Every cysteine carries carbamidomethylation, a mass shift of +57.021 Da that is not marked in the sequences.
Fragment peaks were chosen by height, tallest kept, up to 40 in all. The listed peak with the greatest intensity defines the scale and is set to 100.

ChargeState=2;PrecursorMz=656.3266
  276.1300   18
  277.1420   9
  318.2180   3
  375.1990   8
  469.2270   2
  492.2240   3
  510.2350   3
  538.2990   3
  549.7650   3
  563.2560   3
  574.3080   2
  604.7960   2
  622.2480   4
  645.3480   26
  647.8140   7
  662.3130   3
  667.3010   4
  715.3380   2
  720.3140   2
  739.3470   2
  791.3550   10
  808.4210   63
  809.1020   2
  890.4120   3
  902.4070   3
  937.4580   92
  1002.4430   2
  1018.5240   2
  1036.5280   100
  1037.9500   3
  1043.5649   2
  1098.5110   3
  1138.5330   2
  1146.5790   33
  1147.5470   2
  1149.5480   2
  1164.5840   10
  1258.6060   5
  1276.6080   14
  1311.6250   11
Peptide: FQVEYAQEAVK, 0.99
Chemical formula: C60H90N14O19; Monoisotopic mass: 1310.6507 Da; Error: -9.2 ppm; Explained intensity: 78%; Bonds covered: 6 of 10; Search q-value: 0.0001; Taxon: Periconia digitata; Precursor neutral mass: 1310.639 Da; Specificity: one end was not made by the enzyme; Order taken from the database: Q7-K11
Ions assigned: 276.1300 b2; 375.1990 b3; 469.2270 y8^2+; 574.3080 y5; 645.3480 y6; 647.8140 parent-NH3^2+; 667.3010 b5; 720.3140 b6-H2O; 808.4210 y7; 937.4580 y8; 1018.5240 y9-H2O; 1036.5280 y9; 1146.5790 y10-H2O; 1147.5470 b10-H2O; 1164.5840 y10

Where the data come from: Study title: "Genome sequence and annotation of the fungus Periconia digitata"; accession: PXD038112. The biological material was derived from Periconia digitata. Conditions of this sample: strain: Y3 (CNCM I-4278); material: mycelium. Proteolytic enzyme: trypsin. Which instrument? timsTOF Pro.